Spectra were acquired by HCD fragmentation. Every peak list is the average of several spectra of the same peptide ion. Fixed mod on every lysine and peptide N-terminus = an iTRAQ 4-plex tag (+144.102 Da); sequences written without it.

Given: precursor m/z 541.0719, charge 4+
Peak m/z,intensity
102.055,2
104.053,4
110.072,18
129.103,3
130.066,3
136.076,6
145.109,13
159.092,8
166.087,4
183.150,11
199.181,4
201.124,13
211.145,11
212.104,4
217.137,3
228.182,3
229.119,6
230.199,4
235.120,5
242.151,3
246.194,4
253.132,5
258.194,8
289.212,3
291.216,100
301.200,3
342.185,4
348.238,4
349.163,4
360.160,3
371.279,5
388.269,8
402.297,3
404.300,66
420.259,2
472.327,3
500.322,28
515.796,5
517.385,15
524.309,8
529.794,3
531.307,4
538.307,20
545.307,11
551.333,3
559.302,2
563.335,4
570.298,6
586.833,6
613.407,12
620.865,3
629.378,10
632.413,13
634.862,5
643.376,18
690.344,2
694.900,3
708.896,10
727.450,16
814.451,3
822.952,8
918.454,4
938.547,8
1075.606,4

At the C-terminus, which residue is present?
That is lysine (K).

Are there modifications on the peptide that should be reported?
No, none.

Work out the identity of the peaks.
102.055 imm(E), 104.053 imm(M), 110.072 imm(H), 145.109 cleaved tag, 183.150 int(PI-CO), 201.124 int(ID-CO), 211.145 int(PI), 212.104 int(NP), 229.119 int(ID), 230.199 a1, 235.120 int(HP), 258.194 b1, 291.216 y1, 342.185 int(PIM), 349.163 int(PNH), 360.160 int(MID), 371.279 b2, 404.300 y2, 472.327 a3, 500.322 b3, 517.385 y3, 529.794 b8-NH3++, 538.307 b8++, 559.302 int(PNHPI), 570.298 int(PIMID), 586.833 b9++, 613.407 b4, 632.413 y4, 634.862 b10-NH3++, 643.376 b10++, 690.344 int(PNHPIM), 708.896 b11++, 727.450 b5, 822.952 b13++, 938.547 b7, 1075.606 b8

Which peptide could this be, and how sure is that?
ILEINPNHPIMIDLLK (confidence 0.99)

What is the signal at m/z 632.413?
For m/z 632.413, the assignment is y4: the last 4 residues (DLLK), charge 1+.

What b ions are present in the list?
b1, b2, b3, b4, b5, b7, b8, b9, b10, b11 and b13.